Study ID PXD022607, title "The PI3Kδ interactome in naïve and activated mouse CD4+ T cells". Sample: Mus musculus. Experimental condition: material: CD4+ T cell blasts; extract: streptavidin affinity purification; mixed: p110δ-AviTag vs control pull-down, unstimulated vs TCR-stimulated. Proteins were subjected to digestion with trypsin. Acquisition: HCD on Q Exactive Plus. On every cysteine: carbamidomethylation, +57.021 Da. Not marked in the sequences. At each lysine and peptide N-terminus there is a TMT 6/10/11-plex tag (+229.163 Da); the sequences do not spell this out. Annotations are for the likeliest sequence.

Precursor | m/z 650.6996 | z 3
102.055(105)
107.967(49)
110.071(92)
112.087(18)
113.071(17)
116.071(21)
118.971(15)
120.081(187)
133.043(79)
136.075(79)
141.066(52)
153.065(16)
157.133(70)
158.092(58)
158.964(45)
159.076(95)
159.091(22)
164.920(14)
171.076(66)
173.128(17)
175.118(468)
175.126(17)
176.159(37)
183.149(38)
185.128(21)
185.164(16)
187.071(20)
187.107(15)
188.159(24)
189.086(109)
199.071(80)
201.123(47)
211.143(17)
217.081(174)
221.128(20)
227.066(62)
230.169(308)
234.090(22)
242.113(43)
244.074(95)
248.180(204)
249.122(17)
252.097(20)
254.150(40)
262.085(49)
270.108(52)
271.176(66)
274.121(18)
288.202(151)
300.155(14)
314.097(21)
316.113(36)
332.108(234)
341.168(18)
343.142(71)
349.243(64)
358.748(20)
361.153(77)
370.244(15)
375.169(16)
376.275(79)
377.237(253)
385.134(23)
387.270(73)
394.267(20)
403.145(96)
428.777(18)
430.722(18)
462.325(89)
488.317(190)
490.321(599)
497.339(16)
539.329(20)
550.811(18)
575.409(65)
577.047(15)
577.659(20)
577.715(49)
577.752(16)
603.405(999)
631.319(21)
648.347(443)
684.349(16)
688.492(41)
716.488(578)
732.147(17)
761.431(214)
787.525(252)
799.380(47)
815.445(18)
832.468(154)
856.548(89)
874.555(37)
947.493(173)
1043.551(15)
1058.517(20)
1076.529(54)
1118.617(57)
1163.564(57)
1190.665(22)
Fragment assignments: 102.055 (Imm-E); 112.087 (Imm-R-NH3); 120.081 (Imm-F); 133.043 (Imm-C(cam)); 141.066 (int AS-H2O); 157.133 (int LA-CO); 158.092 (y1-NH3); 159.076 (int AS); 173.128 (int TV-CO); 175.118 (y1); 185.128 (int LA); 187.071 (int DA); 189.086 (int SE-CO); 199.071 (int SE-H2O); 201.123 (int TV); 217.081 (int SE); 230.169 (tag ion); 234.090 (int CT-CO); 244.074 (int CT-H2O); 262.085 (int CT); 271.176 (y2-NH3); 274.121 (int LC); 288.202 (y2); 300.155 (int DAL); 314.097 (int SED-H2O); 316.113 (int EDA); 332.108 (int SED); 343.142 (int CTV-H2O); 349.243 (a1); 361.153 (int CTV); 370.244 (y3-NH3); 375.169 (int LCT); 377.237 (b1); 387.270 (y3); 403.145 (int ASED); 462.325 (a2); 488.317 (y4); 490.321 (b2); 575.409 (a3); 603.405 (b3); 631.319 (y5-NH3); 648.347 (y5); 688.492 (a4); 716.488 (b4); 761.431 (y6); 787.525 (b5); 815.445 (y7-NH3); 832.468 (y7); 856.548 (b6-H2O); 874.555 (b6); 947.493 (y8); 1058.517 (y9-H2O); 1076.529 (y9); 1118.617 (b8); 1163.564 (y10)
Assignment: FLLLASEDALCTVLR
Certainty: secure
Mods: only the fixed ones
Chemical formula: C85[13C]4H149N20[15N]O25S
Theoretical neutral mass: 1949.0859 Da
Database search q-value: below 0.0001
From protein: Stalled ribosome sensor GCN1 (Gcn1, E9PVA8)
Location: 530-544
Taxon: Mus musculus
Stretches of unproven order: none